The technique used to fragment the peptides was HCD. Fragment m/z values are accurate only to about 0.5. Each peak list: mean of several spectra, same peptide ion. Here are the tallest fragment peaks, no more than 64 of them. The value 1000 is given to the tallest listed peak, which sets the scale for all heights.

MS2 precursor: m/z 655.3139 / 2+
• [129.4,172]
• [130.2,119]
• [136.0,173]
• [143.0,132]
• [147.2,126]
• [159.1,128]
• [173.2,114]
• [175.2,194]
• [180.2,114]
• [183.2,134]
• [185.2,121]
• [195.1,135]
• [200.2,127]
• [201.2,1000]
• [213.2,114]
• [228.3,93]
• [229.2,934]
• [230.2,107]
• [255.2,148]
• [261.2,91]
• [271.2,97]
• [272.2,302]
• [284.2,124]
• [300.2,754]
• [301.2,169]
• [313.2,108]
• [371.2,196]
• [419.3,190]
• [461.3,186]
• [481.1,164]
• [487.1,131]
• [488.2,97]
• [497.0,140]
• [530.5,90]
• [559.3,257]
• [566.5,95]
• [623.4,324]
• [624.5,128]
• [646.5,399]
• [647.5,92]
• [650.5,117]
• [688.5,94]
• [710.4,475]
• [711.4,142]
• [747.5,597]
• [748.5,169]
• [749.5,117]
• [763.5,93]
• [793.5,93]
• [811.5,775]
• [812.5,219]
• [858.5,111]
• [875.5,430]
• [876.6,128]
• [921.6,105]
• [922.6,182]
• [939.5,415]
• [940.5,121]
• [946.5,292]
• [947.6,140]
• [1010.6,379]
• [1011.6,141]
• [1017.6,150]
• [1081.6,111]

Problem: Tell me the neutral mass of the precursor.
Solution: Multiplying (m/z − 1.00728) by 2 gives a neutral mass of 1308.613 Da.

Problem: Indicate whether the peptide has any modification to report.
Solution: Yes, it carries oxidation on M10.

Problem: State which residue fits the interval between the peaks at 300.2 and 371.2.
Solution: The gap equals 71.0 and corresponds to alanine (A), which has a residue mass of 71.0.

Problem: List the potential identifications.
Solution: {"DLAAQTSGFM(ox)PR": "99%"}

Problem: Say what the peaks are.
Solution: 175.2 = y1, 201.2 = a2, 229.2 = b2, 255.2 = y2-17, 272.2 = y2 or a3, 300.2 = b3, 371.2 = b4, 419.3 = y3, 566.5 = y4, 623.4 = y5, 624.5 = y5 M+1, 646.5 = precursor-18^2, 710.4 = y6, 711.4 = y6 M+1, 793.5 = y7-18, 811.5 = y7, 812.5 = y7 M+1, 939.5 = y8, 940.5 = y8 M+1, 1010.6 = y9, 1011.6 = y9 M+1, 1081.6 = y10

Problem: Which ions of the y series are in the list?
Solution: y1, y3, y4, y5, y6, y7, y8, y9 and y10.